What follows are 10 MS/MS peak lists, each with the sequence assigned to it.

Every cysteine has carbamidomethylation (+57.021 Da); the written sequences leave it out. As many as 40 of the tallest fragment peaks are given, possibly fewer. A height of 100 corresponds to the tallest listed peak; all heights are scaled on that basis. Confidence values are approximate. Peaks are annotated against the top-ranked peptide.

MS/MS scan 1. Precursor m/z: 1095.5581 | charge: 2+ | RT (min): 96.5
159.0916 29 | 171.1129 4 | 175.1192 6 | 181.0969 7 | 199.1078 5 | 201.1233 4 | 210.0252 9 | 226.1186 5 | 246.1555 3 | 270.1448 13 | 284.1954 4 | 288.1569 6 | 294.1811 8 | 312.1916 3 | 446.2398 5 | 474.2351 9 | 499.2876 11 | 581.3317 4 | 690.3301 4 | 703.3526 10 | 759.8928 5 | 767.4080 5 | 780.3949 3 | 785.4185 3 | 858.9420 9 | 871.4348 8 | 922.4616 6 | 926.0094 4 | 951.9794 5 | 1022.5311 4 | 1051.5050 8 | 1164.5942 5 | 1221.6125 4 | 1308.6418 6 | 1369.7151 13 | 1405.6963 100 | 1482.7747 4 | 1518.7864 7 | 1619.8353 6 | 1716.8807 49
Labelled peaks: y1 +R (175.1192) | y2 +A (246.1555) | y6 (780.3949) | y8 +AA (922.4616) | y9 +E (1051.5050) | y10 +I (1164.5942) | y11 +G (1221.6125) | y12 +S (1308.6418) | y13 +P (1405.6963) | y13++ (703.3526) | y14 +L (1518.7864) | y14++ (759.8928) | y15 +T (1619.8353) | y16 +P (1716.8807) | y16++ (858.9420) | y17++ +W (951.9794) | b3 +SSL (288.1569) | b4 +W (474.2351) | b7 +PTL (785.4185) | b3-H2O (270.1448) | b7-H2O (767.4080) | a4 (446.2398) | GI internal (171.1129) | PT-H2O internal (181.0969) | PT internal (199.1078) | SL internal (201.1233) | PTL-H2O internal (294.1811) | PTL internal (312.1916) | Imm-W (159.0916)
Candidates:
1) SSLWPTLPSGIEAAYEIEAR: high, 99%
Mass error: +0.5 ppm
Backbone bonds with an ion: 13 of 19
Measured neutral mass: 2189.102 Da

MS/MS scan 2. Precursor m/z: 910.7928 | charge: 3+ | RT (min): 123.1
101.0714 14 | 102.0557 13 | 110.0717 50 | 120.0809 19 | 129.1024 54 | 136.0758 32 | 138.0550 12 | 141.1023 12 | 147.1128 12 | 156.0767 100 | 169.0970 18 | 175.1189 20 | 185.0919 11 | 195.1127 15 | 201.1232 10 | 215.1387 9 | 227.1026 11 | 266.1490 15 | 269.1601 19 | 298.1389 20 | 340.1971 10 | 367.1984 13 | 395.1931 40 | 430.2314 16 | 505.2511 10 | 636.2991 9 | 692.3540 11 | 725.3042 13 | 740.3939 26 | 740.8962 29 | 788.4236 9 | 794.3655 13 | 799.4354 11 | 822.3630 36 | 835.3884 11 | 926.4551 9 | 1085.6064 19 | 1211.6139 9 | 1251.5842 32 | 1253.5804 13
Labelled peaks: y1 +H (156.0767) | y2 +I (269.1601) | y3 +A (340.1971) | y7 (788.4236) | y10 +PSI (1085.6064) | y14++ (740.3939) | b4 (430.2314) | b12 (1251.5842) | PPA internal (266.1490) | PAE internal (298.1389) | EPPA internal (395.1931) | PPPSQE internal (636.2991) | Imm-Q (101.0714) | Imm-E (102.0557) | Imm-H (110.0717) | Imm-Y (136.0758) | y14++ isotope (740.8962)
Candidates:
1) KATEPPPSQEGEPPAEPSIYATLAIH: fairly high, 90%
Mass error: +0.6 ppm
Backbone bonds with an ion: 7 of 25
Measured neutral mass: 2729.357 Da

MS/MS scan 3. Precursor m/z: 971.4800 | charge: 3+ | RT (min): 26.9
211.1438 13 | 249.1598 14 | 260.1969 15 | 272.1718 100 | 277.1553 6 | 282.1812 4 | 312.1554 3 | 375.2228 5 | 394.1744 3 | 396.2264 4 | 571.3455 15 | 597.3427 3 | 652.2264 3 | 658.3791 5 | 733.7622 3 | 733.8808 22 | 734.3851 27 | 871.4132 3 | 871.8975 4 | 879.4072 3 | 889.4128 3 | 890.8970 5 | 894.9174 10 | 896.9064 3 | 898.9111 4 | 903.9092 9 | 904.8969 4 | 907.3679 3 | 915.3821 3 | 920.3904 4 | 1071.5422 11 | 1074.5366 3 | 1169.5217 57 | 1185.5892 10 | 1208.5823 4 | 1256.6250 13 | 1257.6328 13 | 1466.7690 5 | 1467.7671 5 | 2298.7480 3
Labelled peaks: y2 +IK (260.1969) | y3 +D (375.2228) | y5 +PV (571.3455) | y6 +S (658.3791) | y10 (1071.5422) | y11 +N (1185.5892) | y12 +A (1256.6250) | y14 +PI (1466.7690) | y14++ (733.8808) | PIA internal (282.1812) | PVD internal (312.1554) | PIAN internal (396.2264) | y14++ isotope (734.3851) | y12 isotope (1257.6328) | y14 isotope (1467.7671)
Candidates:
1) DKNGPEQWSKLYPIANGNNQSPVDIK: fairly high, 90%
Mass error: -9.7 ppm
Backbone bonds with an ion: 8 of 25
Measured neutral mass: 2911.418 Da

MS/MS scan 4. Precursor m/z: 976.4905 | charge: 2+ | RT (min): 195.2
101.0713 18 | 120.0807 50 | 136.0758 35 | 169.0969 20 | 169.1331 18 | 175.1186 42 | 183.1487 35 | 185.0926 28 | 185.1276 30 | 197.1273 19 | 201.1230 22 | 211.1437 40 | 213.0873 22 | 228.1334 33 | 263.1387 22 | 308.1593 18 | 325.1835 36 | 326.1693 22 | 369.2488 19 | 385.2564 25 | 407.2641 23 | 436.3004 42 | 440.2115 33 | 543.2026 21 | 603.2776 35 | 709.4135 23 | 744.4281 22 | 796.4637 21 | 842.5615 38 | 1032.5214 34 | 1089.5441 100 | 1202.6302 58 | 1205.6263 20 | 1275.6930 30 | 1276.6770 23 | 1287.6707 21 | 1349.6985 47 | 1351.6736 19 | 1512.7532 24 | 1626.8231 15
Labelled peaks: y1 +R (175.1186) | y8 (744.4281) | y11 +GCA (1032.5214) | y12 +G (1089.5441) | y13 +L (1202.6302) | y14 +F (1349.6985) | y15 +Y (1512.7532) | y16 +N (1626.8231) | b2 +DP (213.0873) | b3 +L (326.1693) | b4 +N (440.2115) | b5 +Y (603.2776) | b3-H2O (308.1593) | a2 (185.0926) | PL-CO internal (183.1487) | PL internal (211.1437) | LN internal (228.1334) | PLN internal (325.1835) | Imm-F (120.0807) | Imm-Y (136.0758)
Candidates:
1) DPLNYFLGGCAGGLTLGAR: high, 99%
Mass error: +2.2 ppm
Backbone bonds with an ion: 9 of 18
Measured neutral mass: 1950.966 Da

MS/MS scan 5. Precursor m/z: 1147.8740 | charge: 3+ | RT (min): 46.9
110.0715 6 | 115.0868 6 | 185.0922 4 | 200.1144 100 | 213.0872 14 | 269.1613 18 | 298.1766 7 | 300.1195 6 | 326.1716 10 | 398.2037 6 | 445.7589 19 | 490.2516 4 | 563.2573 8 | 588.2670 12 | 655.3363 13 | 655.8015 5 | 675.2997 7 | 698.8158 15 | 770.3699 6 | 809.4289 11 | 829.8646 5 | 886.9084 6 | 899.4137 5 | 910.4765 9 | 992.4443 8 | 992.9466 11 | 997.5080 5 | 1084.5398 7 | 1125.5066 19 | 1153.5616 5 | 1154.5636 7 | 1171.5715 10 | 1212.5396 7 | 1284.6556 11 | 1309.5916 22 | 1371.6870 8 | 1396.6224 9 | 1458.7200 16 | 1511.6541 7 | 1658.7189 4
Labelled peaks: y2 +HI (269.1613) | y3 +E (398.2037) | y5 +KE (655.3363) | y6 +D (770.3699) | y7 +E (899.4137) | y9 +PE (1125.5066) | y9++ (563.2573) | y10 +S (1212.5396) | y11 +P (1309.5916) | y12 +S (1396.6224) | y12++ (698.8158) | y13 +D (1511.6541) | y14 +F (1658.7189) | y14++ (829.8646) | y17++ +PDI (992.4443) | b1 +[Carbamyl]-R (200.1144) | b7 (809.4289) | b8 +T (910.4765) | b9 +S (997.5080) | b10 +S (1084.5398) | b11 +S (1171.5715) | b12 +L (1284.6556) | b13 +S (1371.6870) | b14 +S (1458.7200) | b9-H2O++ (490.2516) | b11-H2O (1153.5616) | PS internal (185.0922) | PD internal (213.0872) | SPD internal (300.1195) | PDI internal (326.1716) | PDIFD internal (588.2670) | PDIFDS internal (675.2997) | Imm-H (110.0715) | y17++ isotope (992.9466) | b11-H2O isotope (1154.5636)
Candidates:
1) [Carbamyl]-RPPSQSLTSSSLSSPDIFDSPSPEEDKEEHI: high, 99%
Mass error: +4.2 ppm
Backbone bonds with an ion: 20 of 30
Measured neutral mass: 3440.600 Da

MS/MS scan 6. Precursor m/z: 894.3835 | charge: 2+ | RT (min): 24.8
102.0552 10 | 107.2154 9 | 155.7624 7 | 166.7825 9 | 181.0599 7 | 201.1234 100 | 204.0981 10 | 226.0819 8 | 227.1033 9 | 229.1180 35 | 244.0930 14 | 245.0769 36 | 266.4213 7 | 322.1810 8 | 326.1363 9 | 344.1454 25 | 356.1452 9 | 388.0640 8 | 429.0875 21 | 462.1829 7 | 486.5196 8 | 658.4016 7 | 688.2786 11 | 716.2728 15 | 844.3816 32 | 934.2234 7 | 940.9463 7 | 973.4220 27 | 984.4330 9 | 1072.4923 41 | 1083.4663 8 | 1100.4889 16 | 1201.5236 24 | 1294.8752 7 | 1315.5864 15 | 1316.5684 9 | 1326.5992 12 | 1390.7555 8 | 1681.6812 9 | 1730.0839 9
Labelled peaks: y2 +NA (204.0981) | y4 +EE (462.1829) | y6 +PE (688.2786) | y7 +R (844.3816) | y8 +E (973.4220) | y9 +V (1072.4923) | y10 +E (1201.5236) | y11 +N (1315.5864) | b2 +DL (229.1180) | b3 +D (344.1454) | b6 +ENE (716.2728) | b9 +VER (1100.4889) | b3-H2O (326.1363) | b9-NH3 (1083.4663) | b14-NH3 (1681.6812) | a2 (201.1234) | EN-H2O internal (226.0819) | PE internal (227.1033) | EN internal (244.0930) | DE internal (245.0769) | PEE internal (356.1452) | Imm-E (102.0552)
Candidates:
1) DLDENEVERPEEENA: high, 99%
Mass error: +1.7 ppm
Backbone bonds with an ion: 10 of 14
Measured neutral mass: 1786.752 Da

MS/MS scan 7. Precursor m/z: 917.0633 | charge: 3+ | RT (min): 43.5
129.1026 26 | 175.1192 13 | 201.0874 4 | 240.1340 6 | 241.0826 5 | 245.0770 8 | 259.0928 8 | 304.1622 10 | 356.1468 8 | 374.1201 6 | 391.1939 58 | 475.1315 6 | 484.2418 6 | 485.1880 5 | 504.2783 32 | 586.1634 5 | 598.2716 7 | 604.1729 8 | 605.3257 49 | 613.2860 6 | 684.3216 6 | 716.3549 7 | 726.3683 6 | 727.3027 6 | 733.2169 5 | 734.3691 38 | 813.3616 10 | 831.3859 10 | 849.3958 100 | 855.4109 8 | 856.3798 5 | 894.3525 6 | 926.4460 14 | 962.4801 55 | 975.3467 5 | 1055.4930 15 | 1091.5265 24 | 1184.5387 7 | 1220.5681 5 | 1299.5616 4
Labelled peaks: y1 +R (175.1192) | y2 +E (304.1622) | y3 +S (391.1939) | y4 +L (504.2783) | y5 +T (605.3257) | y6 +E (734.3691) | y7 +D (849.3958) | y8 +L (962.4801) | y9 +E (1091.5265) | y10 +E (1220.5681) | b2 +AE (201.0874) | b6 (684.3216) | b7 +E (813.3616) | b8 +L (926.4460) | b9 +E (1055.4930) | b10 +E (1184.5387) | b11 +D (1299.5616) | b15++ (894.3525) | y6-H2O (716.3549) | y7-H2O (831.3859) | EE-H2O internal (241.0826) | ED internal (245.0770) | EE internal (259.0928) | PEE internal (356.1468) | EED internal (374.1201) | EDDD internal (475.1315) | EKPE internal (484.2418) | PEEE internal (485.1880) | PEEEL internal (598.2716)
Candidates:
1) AEKPEEELEEDDDEELDETLSER: high, 99%
Mass error: +2.2 ppm
Backbone bonds with an ion: 17 of 22
Measured neutral mass: 2748.168 Da

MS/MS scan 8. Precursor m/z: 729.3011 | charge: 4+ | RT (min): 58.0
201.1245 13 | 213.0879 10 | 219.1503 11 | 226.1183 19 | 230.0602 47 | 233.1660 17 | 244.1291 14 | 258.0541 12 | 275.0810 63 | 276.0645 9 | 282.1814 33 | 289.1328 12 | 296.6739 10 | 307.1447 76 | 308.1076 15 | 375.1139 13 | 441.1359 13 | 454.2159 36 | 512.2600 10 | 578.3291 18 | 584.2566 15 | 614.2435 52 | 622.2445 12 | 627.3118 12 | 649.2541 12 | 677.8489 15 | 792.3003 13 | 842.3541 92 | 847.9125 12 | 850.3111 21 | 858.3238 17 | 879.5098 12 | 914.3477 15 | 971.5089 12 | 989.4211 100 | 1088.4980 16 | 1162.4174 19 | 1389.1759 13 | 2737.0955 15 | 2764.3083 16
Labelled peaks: y2 +CK (307.1447) | y3 +F (454.2159) | y4 +C (614.2435) | y6 +LD (842.3541) | y7 +F (989.4211) | y8 +V (1088.4980) | b2 +CN (275.0810) | b13++ (792.3003) | y2-H2O (289.1328) | y22-NH3 (2737.0955) | b2-NH3 (258.0541) | DK internal (244.1291) | DC internal (276.0645) | CF internal (308.1076) | SGDD internal (375.1139)
Candidates:
1) CNFDKYDEDHSGDDKVFLDCFCK: fairly high, 90%
Mass error: +2.5 ppm
Backbone bonds with an ion: 8 of 22
Measured neutral mass: 2913.175 Da

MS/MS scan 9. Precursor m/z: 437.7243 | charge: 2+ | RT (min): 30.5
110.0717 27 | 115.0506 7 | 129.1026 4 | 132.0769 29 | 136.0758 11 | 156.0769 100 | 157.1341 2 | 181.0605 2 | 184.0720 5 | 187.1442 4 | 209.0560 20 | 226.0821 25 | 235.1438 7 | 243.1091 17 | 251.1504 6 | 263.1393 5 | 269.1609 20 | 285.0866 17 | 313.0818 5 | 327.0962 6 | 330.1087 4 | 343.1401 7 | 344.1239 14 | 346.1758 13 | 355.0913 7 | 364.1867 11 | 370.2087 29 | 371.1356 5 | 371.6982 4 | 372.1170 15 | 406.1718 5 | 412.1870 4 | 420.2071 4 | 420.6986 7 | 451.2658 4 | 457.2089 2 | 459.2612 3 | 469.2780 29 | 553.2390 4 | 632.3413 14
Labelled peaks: y1 +H (156.0769) | y2 +L (269.1609) | y3 +T (370.2087) | y4 +V (469.2780) | y4++ (235.1438) | y5 +Y (632.3413) | b2 +NQ (243.1091) | b3 +Y (406.1718) | y2-H2O (251.1504) | y4-H2O (451.2658) | y6-H2O++ (371.6982) | b2-NH3 (226.0821) | YV internal (263.1393) | YVT-H2O internal (346.1758) | YVT internal (364.1867) | Imm-H (110.0717) | Imm-Y (136.0758)
Candidates:
1) NQYVTLH: high, 98%
Mass error: -0.5 ppm
Backbone bonds with an ion: 5 of 6
Measured neutral mass: 873.434 Da

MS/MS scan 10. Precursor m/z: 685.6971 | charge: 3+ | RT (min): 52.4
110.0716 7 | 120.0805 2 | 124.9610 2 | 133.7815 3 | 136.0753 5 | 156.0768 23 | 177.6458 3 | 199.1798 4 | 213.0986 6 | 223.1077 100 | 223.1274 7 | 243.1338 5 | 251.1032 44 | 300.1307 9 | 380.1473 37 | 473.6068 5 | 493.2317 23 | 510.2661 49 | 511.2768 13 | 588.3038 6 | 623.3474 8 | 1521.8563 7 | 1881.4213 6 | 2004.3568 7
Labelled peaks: y1 +H (156.0768) | y2 +G (213.0986) | y3 +S (300.1307) | y5 +PL (510.2661) | y6 +L (623.3474) | b2 +SY (251.1032) | b3 +E (380.1473) | b4 +I (493.2317) | b5-H2O (588.3038) | a2 (223.1077) | EI internal (243.1338) | Imm-H (110.0716) | Imm-Y (136.0753)
Candidates:
1) SYEIIVEGIDKGQLPLSGH: fairly high, 90%
Mass error: +0.5 ppm
Backbone bonds with an ion: 8 of 18
Measured neutral mass: 2054.069 Da

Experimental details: This sample is of Homo sapiens origin. The peptide ions were fragmented by HCD.